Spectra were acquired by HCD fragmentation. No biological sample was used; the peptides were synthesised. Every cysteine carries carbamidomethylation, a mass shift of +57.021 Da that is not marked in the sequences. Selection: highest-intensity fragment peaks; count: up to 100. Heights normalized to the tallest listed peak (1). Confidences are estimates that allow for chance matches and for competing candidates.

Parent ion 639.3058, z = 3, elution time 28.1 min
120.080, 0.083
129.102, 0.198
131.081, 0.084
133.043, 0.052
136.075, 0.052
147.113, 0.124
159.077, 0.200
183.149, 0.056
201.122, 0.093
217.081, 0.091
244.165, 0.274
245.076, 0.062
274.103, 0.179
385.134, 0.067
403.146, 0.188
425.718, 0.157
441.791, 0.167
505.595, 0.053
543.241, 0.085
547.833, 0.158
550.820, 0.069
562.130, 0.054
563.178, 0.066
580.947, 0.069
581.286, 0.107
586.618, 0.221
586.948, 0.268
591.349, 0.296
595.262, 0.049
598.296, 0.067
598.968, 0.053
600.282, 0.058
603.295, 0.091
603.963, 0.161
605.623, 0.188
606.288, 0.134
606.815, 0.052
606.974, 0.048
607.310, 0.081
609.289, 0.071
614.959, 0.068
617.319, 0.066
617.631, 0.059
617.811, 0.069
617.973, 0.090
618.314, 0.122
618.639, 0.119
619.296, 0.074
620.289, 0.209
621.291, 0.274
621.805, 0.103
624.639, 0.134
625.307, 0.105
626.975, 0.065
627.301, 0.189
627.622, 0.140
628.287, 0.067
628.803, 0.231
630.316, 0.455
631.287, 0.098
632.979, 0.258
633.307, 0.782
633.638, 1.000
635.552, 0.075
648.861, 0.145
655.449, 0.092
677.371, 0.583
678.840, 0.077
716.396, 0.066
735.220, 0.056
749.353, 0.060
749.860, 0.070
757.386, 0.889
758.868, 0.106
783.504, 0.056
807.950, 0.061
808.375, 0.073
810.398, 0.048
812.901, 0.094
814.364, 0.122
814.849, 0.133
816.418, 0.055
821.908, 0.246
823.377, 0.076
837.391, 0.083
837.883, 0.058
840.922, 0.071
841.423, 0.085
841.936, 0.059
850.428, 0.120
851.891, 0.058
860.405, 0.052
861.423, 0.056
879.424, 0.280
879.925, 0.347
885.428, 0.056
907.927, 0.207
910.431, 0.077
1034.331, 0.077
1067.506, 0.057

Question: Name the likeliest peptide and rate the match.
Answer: TGDECGDSPDVQGKILPK, probability 99%

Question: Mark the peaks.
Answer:
y1: 147.113
y2: 244.165
y6: 655.449
y7: 783.504
y8(2+): 441.791
y10(2+): 547.833
y11(2+): 591.349
y12(2+): 648.861
y13(2+): 677.371
y14(2+): 757.386
y15(2+): 821.908
y16(2+): 879.424
y16(3+): 586.618
y17(2+): 907.927
y17(3+): 605.623
b2: 159.077
b3: 274.103
b4: 403.146
b5: 563.178
b7: 735.220
b10: 1034.331
y1-18: 129.102
y15-18(2+): 812.901
b4-18: 385.134
a2: 131.081
precursor-18(3+): 633.307
precursor-17(3+): 633.638
int. DE-28: 217.081
int. DE: 245.076
Imm-C(cam): 133.043
y16(3+) 13C: 586.948
y16(2+) 13C: 879.925